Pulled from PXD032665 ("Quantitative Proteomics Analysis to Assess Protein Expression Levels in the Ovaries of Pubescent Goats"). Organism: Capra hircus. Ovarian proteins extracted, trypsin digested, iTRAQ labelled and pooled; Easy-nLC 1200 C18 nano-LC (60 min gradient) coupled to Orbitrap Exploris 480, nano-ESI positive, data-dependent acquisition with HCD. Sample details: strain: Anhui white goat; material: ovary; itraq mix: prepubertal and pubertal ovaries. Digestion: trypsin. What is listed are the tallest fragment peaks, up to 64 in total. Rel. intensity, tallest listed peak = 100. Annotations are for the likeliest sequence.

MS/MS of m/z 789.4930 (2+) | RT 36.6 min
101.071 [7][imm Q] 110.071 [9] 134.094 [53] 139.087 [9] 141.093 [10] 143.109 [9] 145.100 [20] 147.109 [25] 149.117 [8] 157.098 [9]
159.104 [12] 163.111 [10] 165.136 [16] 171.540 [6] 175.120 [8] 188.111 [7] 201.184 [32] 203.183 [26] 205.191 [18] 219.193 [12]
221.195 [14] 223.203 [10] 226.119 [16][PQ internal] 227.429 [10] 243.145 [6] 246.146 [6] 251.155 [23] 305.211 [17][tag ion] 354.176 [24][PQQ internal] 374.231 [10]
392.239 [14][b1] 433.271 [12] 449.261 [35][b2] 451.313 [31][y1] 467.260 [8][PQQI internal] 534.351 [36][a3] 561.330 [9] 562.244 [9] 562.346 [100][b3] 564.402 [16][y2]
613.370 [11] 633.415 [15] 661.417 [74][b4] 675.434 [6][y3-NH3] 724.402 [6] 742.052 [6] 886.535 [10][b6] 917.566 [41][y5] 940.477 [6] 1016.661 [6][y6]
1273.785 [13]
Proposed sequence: (itraq8)-SGLVPQQIK(itraq8)
Certainty: 0.99
Modified residues: an iTRAQ 8-plex tag on the N-terminus and an iTRAQ 8-plex tag on K9
Formula: C57[13C]14H124N18[15N]2O19
Calculated mass: 1576.9762 Da
Precursor mass error: -3.0 ppm
Matched intensity: 49%
Neutral mass: 1576.971 Da
Stretches of unproven order: P5-Q6